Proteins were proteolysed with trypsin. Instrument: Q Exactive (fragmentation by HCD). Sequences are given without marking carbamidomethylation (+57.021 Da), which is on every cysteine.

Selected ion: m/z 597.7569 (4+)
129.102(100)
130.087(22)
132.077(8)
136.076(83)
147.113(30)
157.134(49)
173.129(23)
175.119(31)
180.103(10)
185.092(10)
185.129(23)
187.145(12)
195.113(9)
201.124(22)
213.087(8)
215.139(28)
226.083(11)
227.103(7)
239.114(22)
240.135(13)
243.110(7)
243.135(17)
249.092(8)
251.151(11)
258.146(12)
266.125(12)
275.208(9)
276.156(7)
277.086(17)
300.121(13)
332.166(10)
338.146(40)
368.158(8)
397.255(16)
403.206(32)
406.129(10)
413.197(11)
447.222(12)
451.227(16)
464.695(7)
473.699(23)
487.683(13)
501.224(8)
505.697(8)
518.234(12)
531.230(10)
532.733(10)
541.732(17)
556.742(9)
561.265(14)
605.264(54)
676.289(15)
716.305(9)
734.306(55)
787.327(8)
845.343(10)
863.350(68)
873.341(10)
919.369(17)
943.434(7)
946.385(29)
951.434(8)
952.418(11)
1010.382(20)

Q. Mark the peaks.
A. 129.102: y1-18, 136.076: Imm-Y, 338.146: b6(2+), 147.113: y1, 130.087: y1-17, 239.114: b2, 919.369: y8, 676.289: y6, 561.265: y5, 447.222: y4, 258.146: y2-18, 368.158: b3, 787.327: y7-17, 276.156: y2

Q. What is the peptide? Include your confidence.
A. HTEYSGKDM[+15.9949]QYIDQDNGNEK
ID confidence: 0.99